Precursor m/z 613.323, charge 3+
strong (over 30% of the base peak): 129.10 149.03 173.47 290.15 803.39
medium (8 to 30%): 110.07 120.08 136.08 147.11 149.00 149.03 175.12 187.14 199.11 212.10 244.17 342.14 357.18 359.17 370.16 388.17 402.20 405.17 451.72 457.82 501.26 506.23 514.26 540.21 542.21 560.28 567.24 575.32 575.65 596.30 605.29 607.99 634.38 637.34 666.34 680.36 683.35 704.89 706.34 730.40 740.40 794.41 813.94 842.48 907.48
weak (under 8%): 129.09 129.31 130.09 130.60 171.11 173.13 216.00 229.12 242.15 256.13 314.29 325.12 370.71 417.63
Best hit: NPFAHVQLKPTVTN[+0.9840]DR 0.99
Modified residues: deamidation on N14
Elemental formula: C81H128N24O25
Calculated mass: 1836.9482 Da
Matched intensity: 42%
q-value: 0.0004
Observed mass: 1836.947 Da
Stretches of unproven order: N1-P2, H5-V6
Ion assignments: 110.07 is Imm-H, 120.08 is Imm-F, 171.11 is internal-PT-CO, 175.12 is y1, 199.11 is internal-PT, 212.10 is b2, 242.15 is internal-QL, 290.15 is y2, 342.14 is b3-NH3, 359.17 is b3, 402.20 is y7 2+, 405.17 is y3, 506.23 is y4, 605.29 is y5, 666.34 is b6, 704.89 is y12 2+, 706.34 is y6, 740.40 is y13 2+, 794.41 is b7, 803.39 is y7, 813.94 is y14 2+, 907.48 is b8

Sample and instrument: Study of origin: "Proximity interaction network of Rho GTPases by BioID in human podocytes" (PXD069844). This sample is of Homo sapiens origin. Sample details: material: immortalized podocytes, streptavidin pulldown; treatment: BioID bait Rac1; genotype: nucleotide-free mutant. The enzyme used for digestion was trypsin. Note that the instrument was Orbitrap Fusion.